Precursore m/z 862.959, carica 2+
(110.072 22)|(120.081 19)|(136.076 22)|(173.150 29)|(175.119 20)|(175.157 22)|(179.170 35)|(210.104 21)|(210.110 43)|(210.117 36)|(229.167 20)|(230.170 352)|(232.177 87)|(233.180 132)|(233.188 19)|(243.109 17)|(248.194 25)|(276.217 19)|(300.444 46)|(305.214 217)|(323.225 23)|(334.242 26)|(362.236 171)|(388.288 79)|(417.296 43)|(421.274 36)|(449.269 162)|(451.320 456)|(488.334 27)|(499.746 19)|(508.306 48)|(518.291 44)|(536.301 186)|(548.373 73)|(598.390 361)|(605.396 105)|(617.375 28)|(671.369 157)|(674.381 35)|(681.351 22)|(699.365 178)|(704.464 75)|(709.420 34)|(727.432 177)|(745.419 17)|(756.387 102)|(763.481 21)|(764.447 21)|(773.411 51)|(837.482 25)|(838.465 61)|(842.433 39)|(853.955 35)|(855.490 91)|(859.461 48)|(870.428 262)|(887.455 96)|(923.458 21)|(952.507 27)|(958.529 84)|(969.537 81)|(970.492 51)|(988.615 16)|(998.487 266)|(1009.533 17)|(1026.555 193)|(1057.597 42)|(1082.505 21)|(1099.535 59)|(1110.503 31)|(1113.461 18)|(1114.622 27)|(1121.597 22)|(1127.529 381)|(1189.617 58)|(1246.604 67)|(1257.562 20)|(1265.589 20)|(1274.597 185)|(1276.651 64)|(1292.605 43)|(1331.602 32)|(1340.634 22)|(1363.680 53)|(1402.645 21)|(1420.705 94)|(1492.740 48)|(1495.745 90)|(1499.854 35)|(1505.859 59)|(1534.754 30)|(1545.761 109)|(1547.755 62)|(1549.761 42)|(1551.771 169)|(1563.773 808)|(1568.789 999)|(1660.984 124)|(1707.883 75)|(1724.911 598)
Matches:
- (tmtpro)-GSSYGNQEFK(tmtpro) - 0.99
PTMs: a TMTpro tag on the N-terminus and a TMTpro tag on K10
Backbone bonds with an ion: 9 of 9
Source protein: 1-acyl-sn-glycerol-3-phosphate acyltransferase gamma (AGPAT3, Q9NRZ7)
Species: Homo sapiens
Precursor neutral mass: 1723.903 Da
Peak annotations: 451.320 y1, 598.390 y2, 727.432 y3, 855.490 y4, 969.537 y5, 1026.555 y6, 1189.617 y7, 1276.651 y8, 1363.680 y9, 362.236 b1, 449.269 b2, 536.301 b3, 699.365 b4, 756.387 b5, 870.428 b6, 998.487 b7, 1127.529 b8, 1274.597 b9, 709.420 y3-H2O, 837.482 y4-H2O, 838.465 y4-NH3, 952.507 y5-NH3, 1009.533 y6-NH3, 518.291 b3-H2O, 681.351 b4-H2O, 1110.503 b8-NH3, 1257.562 b9-NH3, 334.242 a1, 421.274 a2, 508.306 a3, 671.369 a4, 842.433 a6, 970.492 a7, 1099.535 a8, 1246.604 a9, 853.955 p-H2O^2+, 1724.911 p, 120.081 imm. F, 136.076 imm. Y, 305.214 whole tag

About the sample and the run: The sample originates from Homo sapiens. The study seeks molecular signatures of myocardial recovery (reverse remodeling) after left ventricular assist device support in heart failure. Paired pre- and post-LVAD myocardial samples from responders and non-responders, plus non-failing control hearts, were profiled by RNA-seq and TMT proteomics and phosphoproteomics, with follow-up in rodent cardiomyocytes and engineered heart tissues. The protease here was trypsin. Instrument: Q Exactive HF-X. Fragment peaks have been charge-reduced to 1+ wherever their charge could be determined.